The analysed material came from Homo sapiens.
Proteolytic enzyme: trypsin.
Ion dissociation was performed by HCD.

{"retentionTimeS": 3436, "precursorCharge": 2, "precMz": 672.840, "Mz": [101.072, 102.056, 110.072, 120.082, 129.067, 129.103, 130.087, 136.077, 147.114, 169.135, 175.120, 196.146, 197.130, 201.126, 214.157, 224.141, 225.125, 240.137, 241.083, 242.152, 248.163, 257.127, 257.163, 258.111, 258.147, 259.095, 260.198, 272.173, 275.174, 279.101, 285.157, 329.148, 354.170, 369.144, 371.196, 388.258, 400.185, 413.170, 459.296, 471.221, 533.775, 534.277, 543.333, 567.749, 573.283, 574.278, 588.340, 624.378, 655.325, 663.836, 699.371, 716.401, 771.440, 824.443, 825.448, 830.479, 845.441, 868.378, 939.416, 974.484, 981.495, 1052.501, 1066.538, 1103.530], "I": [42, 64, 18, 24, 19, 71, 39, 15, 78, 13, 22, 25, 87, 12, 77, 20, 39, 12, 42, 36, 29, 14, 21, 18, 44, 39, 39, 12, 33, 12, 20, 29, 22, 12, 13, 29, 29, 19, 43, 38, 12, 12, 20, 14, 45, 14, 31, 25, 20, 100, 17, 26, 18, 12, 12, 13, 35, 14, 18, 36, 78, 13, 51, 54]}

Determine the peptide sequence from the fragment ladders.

With a charge of 2+, the precursor at m/z 672.840 amounts to 1343.665 Da as a neutral molecule.

y ladder from the C-terminus, baseline water + proton = 19.018:
y1 147.114: +128.096 = K
y2 275.174: +128.060 = Q
y3 388.258: +113.084 = L/I
y4 459.296: +71.038 = A
y5 588.340: +129.044 = a mass that would fit E
y6 716.401: +128.061 = Q
y7 845.441: +129.040 = E
y8 974.484: +129.043 = E
y9 1103.530: +129.046 = E
Last y ion to MH+: 241.14 = a gap that could be L/I + Q

b ladder from the N-terminus, baseline proton = 1.007:
b2 242.152: +241.145 = a gap that could be L/I + Q
b3 371.196: +129.044 = E

These steps get as far as {241.145}EEEQ{129.044}ALQK, leaving the gaps open. L is written for L/I.

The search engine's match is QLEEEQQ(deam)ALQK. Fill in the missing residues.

241.145 = QL (calculated 241.143)
129.044 = Q(deam) (calculated 129.043)
Whole peptide: calculated 1343.657 Da, measured 1343.665.

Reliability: 0.98
Fragment matches:
- 101.072: a1
- 102.056: immonium E
- 129.103: y1-H2O
- 130.087: y1-NH3
- 147.114: y1
- 214.157: a2
- 224.141: b2-H2O
- 225.125: b2-NH3
- 241.083: internal-EE-H2O
- 242.152: b2
- 257.163: y2-H2O
- 258.111: internal-EQ
- 258.147: y2-NH3
- 259.095: internal-EE
- 275.174: y2
- 329.148: internal-QQ(deam)A
- 354.170: b3-NH3
- 371.196: b3
- 388.258: y3
- 459.296: y4
- 588.340: y5
- 663.836: precursor-H2O²⁺
- 699.371: y6-NH3
- 716.401: y6
- 845.441: y7
- 868.378: b7-H2O
- 939.416: b8-H2O
- 974.484: y8
- 1052.501: b9-H2O
- 1103.530: y9